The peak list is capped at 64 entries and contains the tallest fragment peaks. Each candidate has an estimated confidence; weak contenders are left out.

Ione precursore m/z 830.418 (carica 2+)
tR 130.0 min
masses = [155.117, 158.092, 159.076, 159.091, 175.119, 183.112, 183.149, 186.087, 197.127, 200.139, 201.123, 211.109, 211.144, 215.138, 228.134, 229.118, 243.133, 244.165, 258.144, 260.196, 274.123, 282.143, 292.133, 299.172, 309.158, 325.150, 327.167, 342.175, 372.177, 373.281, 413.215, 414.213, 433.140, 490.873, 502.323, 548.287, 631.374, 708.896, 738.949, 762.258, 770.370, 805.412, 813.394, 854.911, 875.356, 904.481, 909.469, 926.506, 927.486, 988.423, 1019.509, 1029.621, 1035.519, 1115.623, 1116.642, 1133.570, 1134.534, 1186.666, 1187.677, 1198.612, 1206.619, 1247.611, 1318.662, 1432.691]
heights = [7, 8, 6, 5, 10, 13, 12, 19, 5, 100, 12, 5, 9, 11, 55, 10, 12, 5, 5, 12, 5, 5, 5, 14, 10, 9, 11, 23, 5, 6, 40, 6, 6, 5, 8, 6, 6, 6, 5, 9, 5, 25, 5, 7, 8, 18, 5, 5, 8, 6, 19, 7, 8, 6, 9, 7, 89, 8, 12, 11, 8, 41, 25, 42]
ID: NINAIDDVC[Propionamide]EEILK
Estimated probability: 90%
Also possible: none found
Modified residues: propionamide on C9 | Elemental formula: C70H118N18O26S | Monoisotopic mass: 1658.8185 Da | Intensity explained: 70% | Backbone bonds with an ion: 11 of 13 | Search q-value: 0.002 | Protein match: Hydrogenase regulation HoxX (hoxX, O67224) | Protein positions: 363-376
Identified fragments: [(260.196, "y2 +LK"), (373.281, "y3 +I"), (502.323, "y4 +E"), (631.374, "y5 +E"), (805.412, "y6 +C[Propionamide]"), (904.481, "y7 +V"), (1019.509, "y8 +D"), (1134.534, "y9 +D"), (1247.611, "y10 +I"), (1318.662, "y11 +A"), (1432.691, "y12 +N"), (228.134, "b2 +NI"), (342.175, "b3 +N"), (413.215, "b4 +A"), (211.109, "b2-NH3"), (325.150, "b3-NH3"), (200.139, "a2"), (158.092, "NA-CO internal"), (186.087, "NA internal"), (201.123, "ID-CO internal"), (215.138, "EI-CO internal"), (229.118, "ID internal"), (243.133, "EI internal"), (274.123, "VC[Propionamide] internal"), (299.172, "INA internal"), (372.177, "EEI internal"), (433.140, "C[Propionamide]EE internal")]

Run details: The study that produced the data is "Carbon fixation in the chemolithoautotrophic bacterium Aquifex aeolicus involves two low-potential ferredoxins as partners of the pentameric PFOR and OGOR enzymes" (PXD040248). Material from Aquifex aeolicus was analysed. Conditions of this sample: strain: VF5; material: cells; medium: SME mineral medium with H2/CO2 and thiosulfate; time: late exponential phase; extract: soluble fraction. Protease for the digest: trypsin. Acquisition: HCD on Q Exactive.